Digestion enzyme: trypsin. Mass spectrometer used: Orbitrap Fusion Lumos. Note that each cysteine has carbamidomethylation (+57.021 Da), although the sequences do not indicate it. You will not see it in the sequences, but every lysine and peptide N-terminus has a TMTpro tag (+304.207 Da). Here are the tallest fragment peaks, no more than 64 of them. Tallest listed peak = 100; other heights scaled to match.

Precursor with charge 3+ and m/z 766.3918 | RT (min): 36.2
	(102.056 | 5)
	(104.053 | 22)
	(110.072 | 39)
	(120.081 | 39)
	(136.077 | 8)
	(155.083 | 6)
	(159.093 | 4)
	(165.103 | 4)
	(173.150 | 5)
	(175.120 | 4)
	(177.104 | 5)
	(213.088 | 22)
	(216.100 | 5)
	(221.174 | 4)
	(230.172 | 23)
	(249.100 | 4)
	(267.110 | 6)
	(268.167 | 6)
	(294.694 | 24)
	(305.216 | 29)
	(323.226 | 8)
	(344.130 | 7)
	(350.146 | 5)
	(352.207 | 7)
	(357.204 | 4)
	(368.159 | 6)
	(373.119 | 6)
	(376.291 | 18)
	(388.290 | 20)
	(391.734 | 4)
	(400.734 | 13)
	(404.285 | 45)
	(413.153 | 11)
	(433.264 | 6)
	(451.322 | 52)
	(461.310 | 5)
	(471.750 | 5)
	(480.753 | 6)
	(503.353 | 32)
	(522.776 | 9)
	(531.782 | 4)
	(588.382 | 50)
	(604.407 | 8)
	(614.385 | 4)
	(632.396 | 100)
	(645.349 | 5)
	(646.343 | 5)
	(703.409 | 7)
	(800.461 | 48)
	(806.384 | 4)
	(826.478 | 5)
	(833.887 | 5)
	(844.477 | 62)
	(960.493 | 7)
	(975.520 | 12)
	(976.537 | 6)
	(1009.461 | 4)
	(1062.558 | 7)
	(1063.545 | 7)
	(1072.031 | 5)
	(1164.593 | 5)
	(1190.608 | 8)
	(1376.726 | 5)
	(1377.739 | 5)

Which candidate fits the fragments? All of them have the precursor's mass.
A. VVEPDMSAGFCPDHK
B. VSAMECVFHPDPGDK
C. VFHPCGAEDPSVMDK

Choice A (VVEPDMSAGFCPDHK). b and y ions matched in the spectrum: 17 for A, 2 for B and 2 for C.

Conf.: 0.99
Matched peaks: {"632.396": "b3", "844.477": "b5", "451.322": "y1", "588.382": "y2", "800.461": "y4", "404.285": "b1", "110.072": "H immonium", "120.081": "F immonium", "503.353": "b2", "305.216": "cleaved tag", "294.694": "y2^2", "104.053": "M immonium", "213.088": "internal PD", "376.291": "a1", "400.734": "y4^2", "975.520": "b6", "1190.608": "b9", "604.407": "a3", "1062.558": "b7", "352.207": "y3^2", "703.409": "y3", "960.493": "y5", "344.130": "internal PDM", "480.753": "y5^2", "373.119": "internal CPD", "216.100": "internal SAG", "102.056": "E immonium", "350.146": "internal PDH", "1164.593": "y7", "614.385": "b3-18"}